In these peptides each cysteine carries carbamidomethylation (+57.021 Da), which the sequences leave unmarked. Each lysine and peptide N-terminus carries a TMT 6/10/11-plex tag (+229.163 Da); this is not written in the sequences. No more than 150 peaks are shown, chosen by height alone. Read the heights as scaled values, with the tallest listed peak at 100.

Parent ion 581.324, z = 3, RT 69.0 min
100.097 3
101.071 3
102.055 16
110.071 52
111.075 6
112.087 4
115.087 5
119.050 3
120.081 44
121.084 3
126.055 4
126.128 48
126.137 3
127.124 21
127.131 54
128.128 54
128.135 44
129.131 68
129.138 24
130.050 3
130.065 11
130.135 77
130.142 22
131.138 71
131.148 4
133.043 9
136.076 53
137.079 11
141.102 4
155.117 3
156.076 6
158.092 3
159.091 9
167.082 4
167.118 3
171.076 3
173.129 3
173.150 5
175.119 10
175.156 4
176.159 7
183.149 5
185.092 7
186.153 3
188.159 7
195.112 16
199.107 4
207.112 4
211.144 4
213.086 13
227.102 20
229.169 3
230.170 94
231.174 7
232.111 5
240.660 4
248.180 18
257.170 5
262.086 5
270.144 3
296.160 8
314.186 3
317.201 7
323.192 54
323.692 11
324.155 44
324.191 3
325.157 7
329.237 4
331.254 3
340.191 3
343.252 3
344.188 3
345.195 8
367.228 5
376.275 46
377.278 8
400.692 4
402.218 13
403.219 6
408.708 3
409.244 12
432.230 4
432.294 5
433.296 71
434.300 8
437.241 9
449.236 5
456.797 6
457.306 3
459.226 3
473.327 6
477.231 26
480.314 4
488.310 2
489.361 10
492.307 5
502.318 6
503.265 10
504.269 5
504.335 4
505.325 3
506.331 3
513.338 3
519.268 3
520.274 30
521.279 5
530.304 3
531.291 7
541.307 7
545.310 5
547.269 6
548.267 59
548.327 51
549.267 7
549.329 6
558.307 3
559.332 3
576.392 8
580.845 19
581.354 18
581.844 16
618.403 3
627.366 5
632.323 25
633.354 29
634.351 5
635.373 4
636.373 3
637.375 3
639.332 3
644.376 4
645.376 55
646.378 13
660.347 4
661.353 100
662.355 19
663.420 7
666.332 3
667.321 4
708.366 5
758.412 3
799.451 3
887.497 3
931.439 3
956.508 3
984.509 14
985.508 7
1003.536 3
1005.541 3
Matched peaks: 376.275 y1 +K | 433.296 y2 +G | 548.327 y3 +N(+0.98) | 645.376 y4 +P | 323.192 y4 2+ | 887.497 y6 +EL | 541.307 y8 2+ +PP | 317.201 b1 +S | 477.231 b2 +C | 548.267 b3 +A | 661.353 b4 +L | 758.412 b5 +P | 984.509 b7 +PE | 627.366 y4-H2O | 459.226 b2-H2O | 449.236 a2 | 520.274 a3 | 633.354 a4 | 956.508 a7 | 167.118 int. PP-CO | 183.149 int. LP-CO | 185.092 int. PN(+0.98)-CO | 195.112 int. PP | 199.107 int. PE-CO | 211.144 int. LP | 213.086 int. PN(+0.98) | 227.102 int. PE | 324.155 int. PPE | 437.241 int. LPPE | 102.055 immonium E | 133.043 immonium C(cam) | 230.170 whole tag | 126.128 reporter | 126.137 reporter | 127.124 reporter | 127.131 reporter | 128.128 reporter | 128.135 reporter | 129.131 reporter | 129.138 reporter | 130.135 reporter | 130.142 reporter | 131.138 reporter | 131.148 reporter | 231.174 whole tag isotope | 323.692 y4 2+ isotope | 324.191 y4 2+ 2nd isotope | 325.157 int. PPE isotope | 377.278 y1 isotope | 434.300 y2 isotope | 521.279 a3 isotope | 549.267 b3 isotope | 549.329 y3 isotope | 646.378 y4 isotope | 662.355 b4 isotope | 985.508 b7 isotope
ID: SCALPPELPN(+0.98)GK (confidence 99%)
Modifications: deamidation on N10
Elemental formula: C71[13C]8H130N16[15N]2O23S
Theoretical neutral mass: 1740.9486 Da
Cleavages seen: 11 of 11
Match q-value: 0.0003
Taxon: Bos taurus
Neutral mass: 1740.950 Da
Order taken from the database: none

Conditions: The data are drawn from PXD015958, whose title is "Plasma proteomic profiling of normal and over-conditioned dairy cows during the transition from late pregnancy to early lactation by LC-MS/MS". The sample material stems from Bos taurus. The study asks how the plasma proteome of dairy cows changes during the transition from late pregnancy to early lactation, and whether it differs between over-conditioned (high body condition score) and normal cows. Plasma from 5 cows per group at days -49, +7 and +21 relative to calving was measured by TMT 10plex quantitative proteomics, with a pooled internal standard in each plex. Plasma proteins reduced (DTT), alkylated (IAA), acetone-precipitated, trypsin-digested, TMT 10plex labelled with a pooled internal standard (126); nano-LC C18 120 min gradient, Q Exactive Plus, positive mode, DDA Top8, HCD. Experimental condition: strain: Holstein; material: blood plasma. The digestion used trypsin. MS/MS acquired on Q Exactive Plus.